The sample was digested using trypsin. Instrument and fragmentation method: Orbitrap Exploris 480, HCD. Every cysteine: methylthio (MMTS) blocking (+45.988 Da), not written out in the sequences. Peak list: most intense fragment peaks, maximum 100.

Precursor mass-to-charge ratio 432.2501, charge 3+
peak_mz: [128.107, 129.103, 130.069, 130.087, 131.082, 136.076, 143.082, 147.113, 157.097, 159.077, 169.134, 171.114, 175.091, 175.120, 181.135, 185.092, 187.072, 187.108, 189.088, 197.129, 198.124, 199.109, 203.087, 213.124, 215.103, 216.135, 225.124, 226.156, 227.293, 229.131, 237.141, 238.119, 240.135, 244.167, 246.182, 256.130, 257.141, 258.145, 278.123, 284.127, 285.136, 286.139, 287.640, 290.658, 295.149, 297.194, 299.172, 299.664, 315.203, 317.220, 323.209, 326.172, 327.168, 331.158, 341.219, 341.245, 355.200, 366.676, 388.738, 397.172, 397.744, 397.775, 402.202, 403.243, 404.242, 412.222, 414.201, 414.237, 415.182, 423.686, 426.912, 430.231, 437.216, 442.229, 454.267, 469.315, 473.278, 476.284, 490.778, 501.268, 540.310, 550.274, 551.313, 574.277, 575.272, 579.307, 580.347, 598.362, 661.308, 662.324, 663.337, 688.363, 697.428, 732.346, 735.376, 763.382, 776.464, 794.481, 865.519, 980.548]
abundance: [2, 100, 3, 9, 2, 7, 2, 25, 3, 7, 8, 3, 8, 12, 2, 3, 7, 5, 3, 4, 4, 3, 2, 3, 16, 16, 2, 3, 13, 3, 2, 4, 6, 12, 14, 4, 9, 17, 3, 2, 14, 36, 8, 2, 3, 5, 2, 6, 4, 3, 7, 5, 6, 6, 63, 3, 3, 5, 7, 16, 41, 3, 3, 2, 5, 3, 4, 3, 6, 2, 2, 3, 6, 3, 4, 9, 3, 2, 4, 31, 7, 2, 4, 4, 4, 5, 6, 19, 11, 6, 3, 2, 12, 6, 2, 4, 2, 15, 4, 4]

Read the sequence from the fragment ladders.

The neutral mass is 1293.728 Da for the 3+ precursor at m/z 432.2501.

For the y series, read from the C-terminus and start from water plus a proton (19.018):
y1 147.113: +128.095 = K
y2 244.167: +97.054 = P
y3 341.219: +97.052 = P
y4 469.315: +128.096 = K
y5 598.362: +129.047 = E
y6 697.428: +99.066 = V
y7 794.481: +97.053 = P
y8 865.519: +71.038 = A
y9 980.548: +115.029 = D
Step from the last y ion to MH+: 314.19 = possibly K + W (order not shown)

b series from the N-terminal end, starting value H+ (1.007):
b2 216.135: +215.128 = possibly K + S (order not shown)
b3 315.203: +99.068 = V
b4 430.231: +115.028 = D
b5 501.268: +71.037 = A

These steps get as far as [215.128 Da]VDAPVEKPPK, leaving the gaps open.

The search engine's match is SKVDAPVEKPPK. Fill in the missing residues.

SK accounts for the 215.128 gap (calc. 215.127).
Its calculated mass is 1293.729 Da, and the precursor gives 1293.728.

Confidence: confident
Peak assignments:
| m/z | ion |
|---|---|
| 147.113 | y1 |
| 244.167 | y2 |
| 341.219 | y3 |
| 171.114 | y3 2+ |
| 469.315 | y4 |
| 598.362 | y5 |
| 697.428 | y6 |
| 794.481 | y7 |
| 397.744 | y7 2+ |
| 865.519 | y8 |
| 980.548 | y9 |
| 490.778 | y9 2+ |
| 540.310 | y10 2+ |
| 403.243 | y11 3+ |
| 216.135 | b2 |
| 315.203 | b3 |
| 430.231 | b4 |
| 501.268 | b5 |
| 299.664 | b6 2+ |
| 129.103 | y1-H2O |
| 130.087 | y1-NH3 |
| 226.156 | y2-H2O |
| 323.209 | y3-H2O |
| 580.347 | y5-H2O |
| 776.464 | y7-H2O |
| 388.738 | y7-H2O 2+ |
| 198.124 | b2-H2O |
| 199.109 | b2-NH3 |
| 297.194 | b3-H2O |
| 412.222 | b4-H2O |
| 290.658 | b6-H2O 2+ |
| 284.127 | int DAP |
| 286.139 | int VDA |
| 326.172 | int PVE |
| 355.200 | int EKP |
| 414.237 | int KVDA |
| 454.267 | int PVEK |